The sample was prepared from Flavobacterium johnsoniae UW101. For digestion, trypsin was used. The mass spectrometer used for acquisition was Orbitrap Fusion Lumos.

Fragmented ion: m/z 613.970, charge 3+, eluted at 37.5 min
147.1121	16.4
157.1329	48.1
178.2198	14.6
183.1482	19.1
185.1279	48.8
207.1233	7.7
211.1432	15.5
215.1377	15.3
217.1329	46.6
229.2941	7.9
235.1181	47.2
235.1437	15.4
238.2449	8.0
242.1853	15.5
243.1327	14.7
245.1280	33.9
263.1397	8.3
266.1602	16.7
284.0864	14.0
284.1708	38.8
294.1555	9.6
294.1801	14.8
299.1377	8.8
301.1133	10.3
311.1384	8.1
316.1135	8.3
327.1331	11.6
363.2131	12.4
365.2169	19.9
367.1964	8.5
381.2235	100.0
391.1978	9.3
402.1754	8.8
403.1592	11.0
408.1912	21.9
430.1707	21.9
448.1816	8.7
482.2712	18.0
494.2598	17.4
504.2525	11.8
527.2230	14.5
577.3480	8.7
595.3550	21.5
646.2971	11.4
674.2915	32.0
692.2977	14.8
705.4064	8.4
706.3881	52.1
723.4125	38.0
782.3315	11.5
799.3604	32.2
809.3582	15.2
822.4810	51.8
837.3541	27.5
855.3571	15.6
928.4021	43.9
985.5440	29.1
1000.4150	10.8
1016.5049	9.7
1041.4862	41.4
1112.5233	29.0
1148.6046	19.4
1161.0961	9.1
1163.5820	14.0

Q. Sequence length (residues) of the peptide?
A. 15 residues in total.

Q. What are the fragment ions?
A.
147.1121: y1
207.1233: int PH-CO
215.1377: int IT
217.1329: int FP-CO
235.1181: int PH
235.1437: int YV-CO
245.1280: int FP
263.1397: int YV
266.1602: y2-H2O
284.0864: b3-NH3
284.1708: y2
299.1377: int YY-CO
301.1133: b3
311.1384: int FY
327.1331: int YY
363.2131: y3-H2O
381.2235: y3
391.1978: int YVQ
408.1912: int PFY
430.1707: b4-H2O
448.1816: b4
482.2712: y4
527.2230: b5-H2O
577.3480: y5-H2O
595.3550: y5
674.2915: b6-H2O
692.2977: b6
705.4064: y6-H2O
706.3881: y6-NH3
723.4125: y6
822.4810: y7
837.3541: b7-H2O
855.3571: b7
985.5440: y8
1000.4150: b8-H2O
1148.6046: y9

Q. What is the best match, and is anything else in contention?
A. QGDFPFYYVQITPHK 99%